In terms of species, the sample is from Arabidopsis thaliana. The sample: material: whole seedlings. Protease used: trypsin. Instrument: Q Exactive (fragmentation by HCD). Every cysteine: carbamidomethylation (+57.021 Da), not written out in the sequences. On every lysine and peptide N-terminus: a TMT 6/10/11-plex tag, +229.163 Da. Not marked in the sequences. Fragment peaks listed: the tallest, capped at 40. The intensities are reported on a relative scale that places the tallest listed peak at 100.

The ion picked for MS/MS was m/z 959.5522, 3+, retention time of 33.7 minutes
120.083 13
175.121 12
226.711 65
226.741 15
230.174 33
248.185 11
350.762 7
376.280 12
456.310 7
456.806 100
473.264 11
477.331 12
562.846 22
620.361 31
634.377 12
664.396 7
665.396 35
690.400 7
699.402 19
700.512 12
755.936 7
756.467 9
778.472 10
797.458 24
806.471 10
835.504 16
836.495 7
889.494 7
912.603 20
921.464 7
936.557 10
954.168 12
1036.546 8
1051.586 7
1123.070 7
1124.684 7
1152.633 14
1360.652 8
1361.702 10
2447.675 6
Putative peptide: IKPDPDN(deam)GTITITDTGIGMTK, confident
Modifications: deamidation on N7 | Monoisotopic mass: 2875.5821 Da | Precursor error: +18.3 ppm | Cleavages seen: 15 of 20 | Neutral mass: 2875.635 Da | Residues whose order the peaks leave open: I1-K2, P3-D4, P5-D6, G8-T9, G18-M19
Annotation:
cleaved tag	230.17
b2²⁺	350.76
y1	376.28
b4²⁺	456.81
y2	477.33
b6²⁺	562.85
b7²⁺	620.36
y4	665.40
b9-H2O²⁺	690.40
b9²⁺	699.40
b2	700.51
b10²⁺	755.94
y5	778.47
b11-H2O²⁺	797.46
b11²⁺	806.47
y6	835.50
y6 13C	836.50
b4	912.60
y7	936.56
y8	1051.59
b6	1124.68
y9	1152.63